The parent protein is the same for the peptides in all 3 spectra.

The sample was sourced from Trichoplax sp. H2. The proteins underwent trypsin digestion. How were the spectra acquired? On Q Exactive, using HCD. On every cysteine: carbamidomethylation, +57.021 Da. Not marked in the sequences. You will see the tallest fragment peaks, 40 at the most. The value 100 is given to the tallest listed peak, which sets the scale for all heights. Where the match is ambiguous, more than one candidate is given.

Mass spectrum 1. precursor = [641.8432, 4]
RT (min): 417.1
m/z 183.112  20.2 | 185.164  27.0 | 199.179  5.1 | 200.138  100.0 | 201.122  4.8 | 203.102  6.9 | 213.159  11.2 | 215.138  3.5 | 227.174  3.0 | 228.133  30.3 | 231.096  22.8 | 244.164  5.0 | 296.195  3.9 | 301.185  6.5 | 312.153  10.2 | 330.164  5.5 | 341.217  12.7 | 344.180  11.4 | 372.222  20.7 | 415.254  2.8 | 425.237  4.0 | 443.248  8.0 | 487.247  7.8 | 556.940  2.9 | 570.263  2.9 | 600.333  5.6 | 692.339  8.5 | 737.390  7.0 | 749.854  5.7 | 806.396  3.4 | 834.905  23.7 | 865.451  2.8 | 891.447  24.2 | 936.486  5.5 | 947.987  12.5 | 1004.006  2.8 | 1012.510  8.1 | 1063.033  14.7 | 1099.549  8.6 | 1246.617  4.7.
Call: NIIVTEILGIDHFYAQHIDAGPK
ID confidence: secure, 99%
Assigned peaks:
| m/z | ion |
|---|---|
| 200.138 | a2 |
| 228.133 | b2 |
| 185.164 | internal IV-CO |
| 891.447 | y16²⁺ |
| 834.905 | y15²⁺ |
| 231.096 | internal TE |
| 372.222 | y4 |
| 183.112 | internal VT-H2O |
| 1063.033 | y19²⁺ |
| 341.217 | b3 |
| 947.987 | y17²⁺ |
| 344.180 | internal TEI |
| 213.159 | internal IV |
| 312.153 | internal VTE-H2O |
| 1099.549 | y10 |
| 692.339 | y12²⁺ |
| 1012.510 | y18²⁺ |
| 443.248 | internal IVTE |
| 487.247 | y5 |
| 737.390 | y7 |
| 203.102 | internal TE-CO |
| 301.185 | y3 |
| 749.854 | y13²⁺ |
| 600.333 | y6 |
| 936.486 | y9 |
| 330.164 | internal VTE |
| 199.179 | internal II-CO |
| 244.164 | y2 |
| 201.122 | internal VT |
| 1246.617 | y11 |
| 806.396 | y14²⁺ |
| 227.174 | internal II |
| 556.940 | y15³⁺ |
| 865.451 | y8 |

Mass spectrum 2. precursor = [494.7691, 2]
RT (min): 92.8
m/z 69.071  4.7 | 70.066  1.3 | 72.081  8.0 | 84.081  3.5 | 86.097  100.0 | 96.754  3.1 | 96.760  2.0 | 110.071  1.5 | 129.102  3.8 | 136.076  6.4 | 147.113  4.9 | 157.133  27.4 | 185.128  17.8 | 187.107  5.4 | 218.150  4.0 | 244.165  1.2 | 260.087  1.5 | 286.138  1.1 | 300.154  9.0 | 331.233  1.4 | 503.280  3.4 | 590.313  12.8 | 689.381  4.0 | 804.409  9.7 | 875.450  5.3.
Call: IADVSGDLAK
ID confidence: secure, 99%
Assigned peaks:
| m/z | ion |
|---|---|
| 86.097 | immonium L/I |
| 157.133 | a2 |
| 185.128 | b2 |
| 590.313 | y6 |
| 804.409 | y8 |
| 300.154 | b3 |
| 72.081 | immonium V |
| 187.107 | internal VS |
| 875.450 | y9 |
| 147.113 | y1 |
| 689.381 | y7 |
| 218.150 | y2 |
| 129.102 | y1-H2O |
| 84.081 | immonium K-NH3 |
| 503.280 | y5 |
| 260.087 | internal SGD |
| 331.233 | y3 |
| 286.138 | internal ADV |

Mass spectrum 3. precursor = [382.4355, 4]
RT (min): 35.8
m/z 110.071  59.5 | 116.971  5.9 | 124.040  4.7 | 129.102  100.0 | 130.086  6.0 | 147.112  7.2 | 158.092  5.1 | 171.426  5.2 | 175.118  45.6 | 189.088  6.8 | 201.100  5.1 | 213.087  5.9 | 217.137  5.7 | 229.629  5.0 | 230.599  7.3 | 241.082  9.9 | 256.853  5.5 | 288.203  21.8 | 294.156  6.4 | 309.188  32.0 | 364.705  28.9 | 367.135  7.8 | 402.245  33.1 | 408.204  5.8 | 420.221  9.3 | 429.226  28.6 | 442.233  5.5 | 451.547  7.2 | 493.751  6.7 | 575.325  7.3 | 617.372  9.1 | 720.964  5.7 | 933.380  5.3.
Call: GVHNDEEESKNIR
ID confidence: secure, 99%
Assigned peaks:
| m/z | ion |
|---|---|
| 129.102 | a2 |
| 110.071 | immonium H |
| 175.118 | y1 |
| 402.245 | y3 |
| 309.188 | y5²⁺ |
| 364.705 | y6-H2O²⁺ |
| 429.226 | y7-H2O²⁺ |
| 288.203 | y2 |
| 617.372 | y5 |
| 367.135 | internal HND |
| 451.547 | b12³⁺ |
| 493.751 | y8-H2O²⁺ |
| 294.156 | b3 |
| 408.204 | b4 |
| 158.092 | y1-NH3 |

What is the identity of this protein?
Staphylococcal nuclease domain-containing protein 1 (TRIADDRAFT_49990, B3RRQ5, Trichoplax adhaerens).

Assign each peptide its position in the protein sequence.
GVHNDEEESKNIR (144-156), IADVSGDLAK (395-404), NIIVTEILGIDHFYAQHIDAGPK (574-596).

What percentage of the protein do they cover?
The protein has 793 residues and they cover 46 of them (6%).